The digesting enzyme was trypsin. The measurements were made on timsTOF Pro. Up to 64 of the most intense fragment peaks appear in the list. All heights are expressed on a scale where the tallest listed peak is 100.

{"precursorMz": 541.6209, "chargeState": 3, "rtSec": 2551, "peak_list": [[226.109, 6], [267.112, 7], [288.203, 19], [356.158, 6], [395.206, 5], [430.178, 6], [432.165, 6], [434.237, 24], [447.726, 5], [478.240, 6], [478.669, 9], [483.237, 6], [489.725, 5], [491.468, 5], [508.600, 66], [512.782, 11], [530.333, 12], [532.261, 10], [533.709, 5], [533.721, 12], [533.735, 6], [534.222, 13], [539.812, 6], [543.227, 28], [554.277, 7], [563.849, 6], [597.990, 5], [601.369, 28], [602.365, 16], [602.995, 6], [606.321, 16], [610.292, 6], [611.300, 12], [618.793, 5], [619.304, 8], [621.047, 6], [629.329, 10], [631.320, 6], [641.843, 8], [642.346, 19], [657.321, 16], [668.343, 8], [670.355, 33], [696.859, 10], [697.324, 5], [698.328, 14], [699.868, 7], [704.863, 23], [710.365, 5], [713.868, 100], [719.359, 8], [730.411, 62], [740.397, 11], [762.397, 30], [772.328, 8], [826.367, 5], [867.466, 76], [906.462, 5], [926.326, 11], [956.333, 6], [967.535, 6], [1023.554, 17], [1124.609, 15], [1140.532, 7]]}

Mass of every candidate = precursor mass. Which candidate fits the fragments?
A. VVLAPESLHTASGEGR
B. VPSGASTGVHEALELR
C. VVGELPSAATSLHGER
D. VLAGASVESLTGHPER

B fits best. The matched b and y ions number 1 for A, 15 for B, 1 for C and 1 for D.

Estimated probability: 99%
Peak assignments: 713.868 y14++, 867.466 y7, 508.600 y15+++, 730.411 y6, 670.355 y13++, 762.397 y15++, 601.369 y5, 434.237 y7++, 704.863 y14-H2O++, 288.203 y2, 1023.554 y9, 657.321 b8, 606.321 y11++, 1124.609 y10, 530.333 y4, 629.329 a8, 641.843 y12++, 668.343 b14++, 267.112 int. HE, 395.206 int. TGVH